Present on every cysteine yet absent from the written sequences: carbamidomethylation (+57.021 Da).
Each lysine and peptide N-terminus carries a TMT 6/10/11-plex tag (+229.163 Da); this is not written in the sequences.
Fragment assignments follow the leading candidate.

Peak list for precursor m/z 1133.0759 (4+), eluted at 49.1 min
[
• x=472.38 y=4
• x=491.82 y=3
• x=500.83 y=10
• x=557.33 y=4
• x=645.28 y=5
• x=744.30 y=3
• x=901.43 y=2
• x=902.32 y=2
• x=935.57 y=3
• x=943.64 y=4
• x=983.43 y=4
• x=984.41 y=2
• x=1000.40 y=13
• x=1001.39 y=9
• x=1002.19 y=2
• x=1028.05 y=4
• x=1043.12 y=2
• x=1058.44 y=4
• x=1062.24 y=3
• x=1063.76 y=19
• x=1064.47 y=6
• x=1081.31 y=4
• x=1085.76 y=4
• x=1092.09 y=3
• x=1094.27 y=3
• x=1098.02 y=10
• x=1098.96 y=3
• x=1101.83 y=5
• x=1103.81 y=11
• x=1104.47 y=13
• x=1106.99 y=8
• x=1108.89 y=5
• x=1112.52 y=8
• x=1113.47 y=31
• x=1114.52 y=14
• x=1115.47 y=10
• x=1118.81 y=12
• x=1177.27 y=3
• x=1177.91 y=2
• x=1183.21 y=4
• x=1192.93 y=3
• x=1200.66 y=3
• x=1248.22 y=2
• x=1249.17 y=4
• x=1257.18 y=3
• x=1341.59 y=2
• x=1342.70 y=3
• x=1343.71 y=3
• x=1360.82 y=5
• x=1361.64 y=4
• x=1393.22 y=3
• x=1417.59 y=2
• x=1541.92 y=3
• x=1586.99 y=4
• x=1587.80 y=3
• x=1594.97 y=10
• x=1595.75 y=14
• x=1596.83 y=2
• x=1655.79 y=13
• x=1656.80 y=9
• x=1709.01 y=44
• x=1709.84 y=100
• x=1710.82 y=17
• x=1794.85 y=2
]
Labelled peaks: 500.83 = b(9)++, 645.28 = b(5), 744.30 = b(6), 1000.40 = b(9), 1001.39 = b(9) 13C, 1063.76 = y(27)+++, 1113.47 = b(10), 1114.52 = b(10) 13C, 1341.59 = b(12), 1594.97 = y(27)++, 1709.01 = y(29)++
Call: AVSTGVQAGIPMPCFTTALSFYDGYRHEM[+15.9949]LPASLIQAQR (confidence 55%); or AVSTGVQAGIPM[+15.9949]PCFTTALSFYDGYRHEMLPASLIQAQR (confidence 30%)
The fragments leave the site open.
Protein: 6-phosphogluconate dehydrogenase, decarboxylating (PGD, P52209); Species: Homo sapiens; Precursor neutral mass: 4528.274 Da

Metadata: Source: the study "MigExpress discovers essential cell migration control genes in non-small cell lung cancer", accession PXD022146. Taxon: Homo sapiens. Conditions of this sample: material: cultured cells (cell lysate); medium: RPMI with 10% FBS. Proteins were digested with trypsin. Acquisition: CID on Orbitrap Fusion Lumos. Fragment tolerance: 0.5 m/z.